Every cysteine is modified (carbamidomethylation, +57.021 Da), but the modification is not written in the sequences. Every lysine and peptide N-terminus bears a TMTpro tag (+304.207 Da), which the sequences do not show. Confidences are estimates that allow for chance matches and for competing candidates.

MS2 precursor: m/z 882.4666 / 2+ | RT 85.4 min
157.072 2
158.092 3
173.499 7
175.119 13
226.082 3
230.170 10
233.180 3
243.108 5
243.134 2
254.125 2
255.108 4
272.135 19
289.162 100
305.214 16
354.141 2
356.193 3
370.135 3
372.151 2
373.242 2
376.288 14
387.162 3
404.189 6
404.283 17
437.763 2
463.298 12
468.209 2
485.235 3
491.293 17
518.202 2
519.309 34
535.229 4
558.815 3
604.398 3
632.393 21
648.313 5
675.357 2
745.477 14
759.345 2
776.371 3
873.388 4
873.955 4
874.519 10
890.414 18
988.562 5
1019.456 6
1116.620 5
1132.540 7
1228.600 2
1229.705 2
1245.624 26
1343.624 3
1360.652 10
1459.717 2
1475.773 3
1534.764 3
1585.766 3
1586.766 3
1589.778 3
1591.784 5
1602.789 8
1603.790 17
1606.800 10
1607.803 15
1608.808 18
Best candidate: VDILENQLMDNR (99%)
Modified residues: only the fixed ones
Molecular formula: C68[13C]7H127N19[15N]2O25S
Calculated monoisotopic mass: 1762.9208 Da
Precursor mass error: -1.2 ppm
Intensity explained: 71%
Cleavages seen: 11 of 11
Precursor neutral mass: 1762.919 Da
Ion assignments: 158.092 y1-NH3 | 175.119 y1 | 243.108 int. NQ | 243.134 int. LE | 272.135 y2-NH3 | 289.162 y2 | 305.214 whole tag | 354.141 int. ENQ-H2O | 356.193 int. NQL | 372.151 int. ENQ | 376.288 a1 | 387.162 y3-NH3 | 404.189 y3 | 404.283 b1 | 485.235 int. LENQ | 518.202 y4-NH3 | 519.309 b2 | 535.229 y4 | 604.398 a3 | 632.393 b3 | 648.313 y5 | 745.477 b4 | 759.345 y6-NH3 | 776.371 y6 | 873.388 y7-NH3 | 873.955 prec-NH3++ | 874.519 b5 | 890.414 y7 | 988.562 b6 | 1019.456 y8 | 1116.620 b7 | 1132.540 y9 | 1228.600 y10-NH3 | 1229.705 b8 | 1245.624 y10 | 1343.624 y11-NH3 | 1360.652 y11 | 1475.773 b10

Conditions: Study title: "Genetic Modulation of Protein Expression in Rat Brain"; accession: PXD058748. Organism: Rattus norvegicus. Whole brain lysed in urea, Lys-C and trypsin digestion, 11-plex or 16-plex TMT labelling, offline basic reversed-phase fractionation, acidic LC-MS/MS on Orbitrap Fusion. Conditions of this sample: material: whole brain. Proteins were proteolysed with trypsin. Acquired on Orbitrap Fusion with HCD.